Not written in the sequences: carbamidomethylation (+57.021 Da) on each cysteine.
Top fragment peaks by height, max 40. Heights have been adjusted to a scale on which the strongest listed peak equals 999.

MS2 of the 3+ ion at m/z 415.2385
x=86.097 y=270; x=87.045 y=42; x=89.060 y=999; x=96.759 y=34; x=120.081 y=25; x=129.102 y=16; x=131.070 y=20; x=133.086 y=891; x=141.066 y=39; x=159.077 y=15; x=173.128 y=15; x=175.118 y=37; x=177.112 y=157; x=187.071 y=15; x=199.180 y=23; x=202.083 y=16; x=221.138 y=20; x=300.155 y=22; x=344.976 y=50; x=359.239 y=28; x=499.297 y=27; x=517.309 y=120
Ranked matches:
1. ADLINSLGTIAR - very likely
Modified residues: none
Theoretical neutral mass: 1242.6932 Da
Intensity explained: 19%
Cleavages seen: 5 of 11
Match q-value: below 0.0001
From protein: Hsp90 (TRIADDRAFT_57068, B3S0J1)
Location: 96-107
Residues the ladder does not order: A1-D2, I4-L7, G8-T9, I10-A11
Explained peaks: {"y1+": 175.118, "y3+": 359.239, "y5+": 517.309, "b2+": 187.071, "b3+": 300.155, "y5-H2O+": 499.297, "a2+": 159.077, "immonium L/I": 86.097}

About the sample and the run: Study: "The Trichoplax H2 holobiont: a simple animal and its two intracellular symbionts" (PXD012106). The analysed material came from Trichoplax sp. H2. Proteins were subjected to digestion with trypsin. Spectra from Q Exactive, fragmentation method HCD.